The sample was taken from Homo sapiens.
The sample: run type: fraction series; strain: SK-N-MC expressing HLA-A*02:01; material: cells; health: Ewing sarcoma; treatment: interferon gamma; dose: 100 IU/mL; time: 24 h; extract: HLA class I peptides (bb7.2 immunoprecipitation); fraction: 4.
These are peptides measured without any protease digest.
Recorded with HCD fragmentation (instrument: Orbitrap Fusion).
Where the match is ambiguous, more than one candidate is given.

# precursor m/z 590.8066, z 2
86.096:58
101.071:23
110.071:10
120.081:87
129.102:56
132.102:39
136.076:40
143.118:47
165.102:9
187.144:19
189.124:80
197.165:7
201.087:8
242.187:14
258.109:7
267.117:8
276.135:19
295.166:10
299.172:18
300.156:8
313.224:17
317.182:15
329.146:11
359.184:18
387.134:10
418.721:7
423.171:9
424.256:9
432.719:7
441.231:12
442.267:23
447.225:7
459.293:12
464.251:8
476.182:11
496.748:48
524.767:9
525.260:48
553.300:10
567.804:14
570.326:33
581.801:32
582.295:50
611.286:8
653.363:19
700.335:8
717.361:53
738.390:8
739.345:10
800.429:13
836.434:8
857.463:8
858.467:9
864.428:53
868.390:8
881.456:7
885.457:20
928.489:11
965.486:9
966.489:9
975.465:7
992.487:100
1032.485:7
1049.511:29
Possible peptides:
* KLAEQM[Oxidation]FQGI (confidence 99%)
Mods: oxidation on M6
Chemical formula: C52H85N13O16S
Calculated monoisotopic mass: 1179.5958 Da
Precursor mass error: +2.4 ppm
Matched intensity: 76%
Bonds covered: 8 of 9
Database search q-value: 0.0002
Protein: Signal peptidase complex subunit 1 (SPCS1, Q9Y6A9)
Observed mass: 1179.599 Da
Identified fragments: y1 at 132.102, y2 at 189.124, y3 at 317.182, y4 at 464.251, y5 at 611.286, y6 at 739.345, y7 at 868.390, b2 at 242.187, b3 at 313.224, b4 at 442.267, b5 at 570.326, b6 at 717.361, b6²⁺ at 359.184, b7 at 864.428, b7²⁺ at 432.719, b8 at 992.487, b8²⁺ at 496.748, b9 at 1049.511, b9²⁺ at 525.260, y3-H2O at 299.172, y3-NH3 at 300.156, y4-NH3 at 447.225, b4-H2O at 424.256, b5-NH3 at 553.300, b6-CH4SO at 653.363, b6-NH3 at 700.335, b7-CH4SO at 800.429, b8-CH4SO at 928.489, b8-NH3 at 975.465, b9-NH3 at 1032.485, a7 at 836.434, prec-H2O²⁺ at 581.801, prec-NH3²⁺ at 582.295, int(AE) at 201.087, int(EQ) at 258.109, int(FQ) at 276.135, int(AEQ) at 329.146, int(QM[Oxidation]F) at 423.171, int(AEQM[Oxidation]) at 476.182, imm. L/I at 86.096, imm. Q at 101.071, imm. F at 120.081